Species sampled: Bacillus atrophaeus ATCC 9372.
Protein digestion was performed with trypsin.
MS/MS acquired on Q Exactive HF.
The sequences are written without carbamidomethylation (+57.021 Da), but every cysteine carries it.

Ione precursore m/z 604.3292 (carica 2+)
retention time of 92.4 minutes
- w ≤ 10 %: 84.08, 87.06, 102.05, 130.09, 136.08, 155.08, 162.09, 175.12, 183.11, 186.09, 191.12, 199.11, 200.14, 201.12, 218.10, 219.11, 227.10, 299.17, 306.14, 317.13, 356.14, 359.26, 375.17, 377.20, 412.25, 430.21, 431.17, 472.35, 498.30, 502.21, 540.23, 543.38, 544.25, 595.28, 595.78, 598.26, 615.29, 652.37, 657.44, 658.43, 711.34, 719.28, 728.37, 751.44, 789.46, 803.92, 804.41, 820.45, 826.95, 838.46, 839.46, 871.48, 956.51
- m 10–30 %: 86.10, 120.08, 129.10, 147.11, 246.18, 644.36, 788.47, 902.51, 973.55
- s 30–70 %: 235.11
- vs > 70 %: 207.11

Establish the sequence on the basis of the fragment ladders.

At charge 2+, a precursor m/z of 604.3292 gives a neutral mass of 1206.644 Da.

y series from the C-terminal end, starting value H2O + H+ (19.018):
y1 147.11: +128.09 = K
y2 246.18: +99.07 = V
y3 359.26: +113.08 = L/I
y4 472.35: +113.09 = L/I
y5 543.38: +71.03 = A
y7 788.47: +245.09 = a gap, perhaps M + N
y8 902.51: +114.04 = N
y9 973.55: +71.04 = A
What remains between the final y ion and the whole peptide (MH+)? 234.10 = a gap, perhaps A + Y, or F + S, or H + P

Reading from the N-terminal end, the b series starts at a proton (1.007):
b2 235.11: +234.10 = a gap, perhaps A + Y, or F + S, or H + P
b3 306.14: +71.03 = A

From these steps alone: {234.10}AN{245.09}ALLVK. Mass does not tell L from I, so L stands for either.

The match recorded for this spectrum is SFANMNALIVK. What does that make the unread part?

234.10: SF, 234.100 by calculation
245.09: MN, 245.083 by calculation
The whole peptide comes to 1206.643 Da, against 1206.644 measured.

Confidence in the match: secure
Fragment matches: 207.11 = a2; 235.11 = b2; 120.08 = F immonium; 973.55 = y9; 129.10 = y1-H2O; 86.10 = L/I immonium; 902.51 = y8; 147.11 = y1; 246.18 = y2; 788.47 = y7; 359.26 = y3; 191.12 = internal FA-CO; 84.08 = K-NH3 immonium; 130.09 = y1-NH3; 543.38 = y5; 306.14 = b3; 186.09 = internal AN; 431.17 = internal ANMN; 87.06 = N immonium; 472.35 = y4; 299.17 = internal NAL; 956.51 = y9-NH3; 219.11 = internal FA; 430.21 = internal MNAL; 412.25 = internal NALI; 317.13 = internal ANM; 719.28 = b7-NH3